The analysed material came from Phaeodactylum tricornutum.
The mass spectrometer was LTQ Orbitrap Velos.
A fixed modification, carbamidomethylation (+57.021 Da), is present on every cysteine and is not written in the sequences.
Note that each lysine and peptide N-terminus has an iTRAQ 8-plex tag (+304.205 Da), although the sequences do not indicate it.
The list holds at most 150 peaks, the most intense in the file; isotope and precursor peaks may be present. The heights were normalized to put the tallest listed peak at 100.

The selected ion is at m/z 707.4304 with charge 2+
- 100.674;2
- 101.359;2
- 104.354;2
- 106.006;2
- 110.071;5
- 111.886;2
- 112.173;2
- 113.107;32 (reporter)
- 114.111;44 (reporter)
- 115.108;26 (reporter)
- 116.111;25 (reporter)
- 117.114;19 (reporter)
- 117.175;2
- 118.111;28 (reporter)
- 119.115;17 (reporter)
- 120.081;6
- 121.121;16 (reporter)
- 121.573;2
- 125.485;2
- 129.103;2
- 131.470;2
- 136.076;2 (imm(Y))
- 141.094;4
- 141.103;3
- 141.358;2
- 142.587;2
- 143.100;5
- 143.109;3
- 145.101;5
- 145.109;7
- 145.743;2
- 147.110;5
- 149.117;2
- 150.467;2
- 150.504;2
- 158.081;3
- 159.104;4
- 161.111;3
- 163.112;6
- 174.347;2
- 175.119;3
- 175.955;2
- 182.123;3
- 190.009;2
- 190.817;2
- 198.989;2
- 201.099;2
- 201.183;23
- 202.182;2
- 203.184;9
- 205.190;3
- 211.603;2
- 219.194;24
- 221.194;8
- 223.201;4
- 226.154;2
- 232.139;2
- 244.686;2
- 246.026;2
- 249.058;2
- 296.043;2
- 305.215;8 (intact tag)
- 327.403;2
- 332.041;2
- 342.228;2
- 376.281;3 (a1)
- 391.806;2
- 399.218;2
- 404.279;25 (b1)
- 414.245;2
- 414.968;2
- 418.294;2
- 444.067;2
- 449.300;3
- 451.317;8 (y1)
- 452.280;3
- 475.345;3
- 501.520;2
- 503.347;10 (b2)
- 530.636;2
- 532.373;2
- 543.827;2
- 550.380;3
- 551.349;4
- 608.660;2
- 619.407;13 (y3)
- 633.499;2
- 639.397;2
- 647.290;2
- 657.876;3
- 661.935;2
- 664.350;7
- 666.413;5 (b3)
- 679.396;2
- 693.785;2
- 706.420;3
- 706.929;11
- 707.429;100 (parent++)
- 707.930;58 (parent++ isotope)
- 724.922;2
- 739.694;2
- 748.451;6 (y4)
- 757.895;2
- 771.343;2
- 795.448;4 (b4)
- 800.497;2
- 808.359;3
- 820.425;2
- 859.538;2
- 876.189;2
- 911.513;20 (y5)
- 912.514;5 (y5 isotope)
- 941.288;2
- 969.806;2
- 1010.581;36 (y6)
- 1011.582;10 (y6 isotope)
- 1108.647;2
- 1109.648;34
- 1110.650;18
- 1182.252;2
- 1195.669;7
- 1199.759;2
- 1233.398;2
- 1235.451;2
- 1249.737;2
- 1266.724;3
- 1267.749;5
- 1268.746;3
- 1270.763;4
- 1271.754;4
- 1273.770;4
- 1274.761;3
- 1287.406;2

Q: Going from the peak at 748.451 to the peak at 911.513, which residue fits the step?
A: The gap comes to 163.062. The residue that fits is tyrosine (Y), residue mass 163.063.

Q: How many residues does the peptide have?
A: The peptide has 7 residues.

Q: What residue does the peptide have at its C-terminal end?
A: K, that is, lysine.

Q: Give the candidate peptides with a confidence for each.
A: VVYEPAK (prob. 98%)

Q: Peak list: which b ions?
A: b1, b2, b3 and b4.

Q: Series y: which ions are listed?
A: y1, y3, y4, y5 and y6.